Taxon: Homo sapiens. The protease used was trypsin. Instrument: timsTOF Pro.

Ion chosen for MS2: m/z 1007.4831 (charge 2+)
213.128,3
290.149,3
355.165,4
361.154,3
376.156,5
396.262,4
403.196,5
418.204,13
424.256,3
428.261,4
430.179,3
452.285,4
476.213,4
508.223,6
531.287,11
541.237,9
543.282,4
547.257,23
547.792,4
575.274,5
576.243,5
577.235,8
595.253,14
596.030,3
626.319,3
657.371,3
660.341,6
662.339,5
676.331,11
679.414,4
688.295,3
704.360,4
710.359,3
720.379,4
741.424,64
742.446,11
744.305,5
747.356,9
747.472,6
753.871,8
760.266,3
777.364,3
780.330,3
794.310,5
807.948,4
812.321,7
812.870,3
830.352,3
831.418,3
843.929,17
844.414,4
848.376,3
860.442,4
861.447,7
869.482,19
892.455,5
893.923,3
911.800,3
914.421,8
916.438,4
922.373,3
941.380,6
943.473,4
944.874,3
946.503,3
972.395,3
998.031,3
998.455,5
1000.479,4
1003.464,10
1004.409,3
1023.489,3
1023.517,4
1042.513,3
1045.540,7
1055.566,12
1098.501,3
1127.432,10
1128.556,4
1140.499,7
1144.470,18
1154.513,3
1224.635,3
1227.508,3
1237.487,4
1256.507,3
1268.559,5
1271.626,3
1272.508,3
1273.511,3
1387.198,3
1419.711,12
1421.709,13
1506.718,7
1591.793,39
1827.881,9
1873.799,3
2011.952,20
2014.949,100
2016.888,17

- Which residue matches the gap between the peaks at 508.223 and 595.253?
  They sit 87.030 apart, and that matches serine (S) (residue mass 87.032).

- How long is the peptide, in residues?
  Length: 18 residues.

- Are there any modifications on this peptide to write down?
  Yes, the following: propionamide on C3.

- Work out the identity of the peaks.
  290.149: y2 +DR, 476.213: y4 +AD, 575.274: y5 +V, 676.331: y6 +T, 747.356: y7 +A, 860.442: y8 +L, 1023.517: y9 +Y, 1419.711: y13, 710.359: y13 2+, 1506.718: y14 +S, 753.871: y14 2+, 1827.881: y16 +C[+71.0371]F, 914.421: y16 2+, 361.154: b3 +SVC[+71.0371], 508.223: b4 +F, 595.253: b5 +S, 1154.513: b10, 577.235: b5-H2O, 1591.793: b15-H2O

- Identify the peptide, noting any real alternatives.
  - SVC[+71.0371]FSPEGLYLATVADDR - 0.99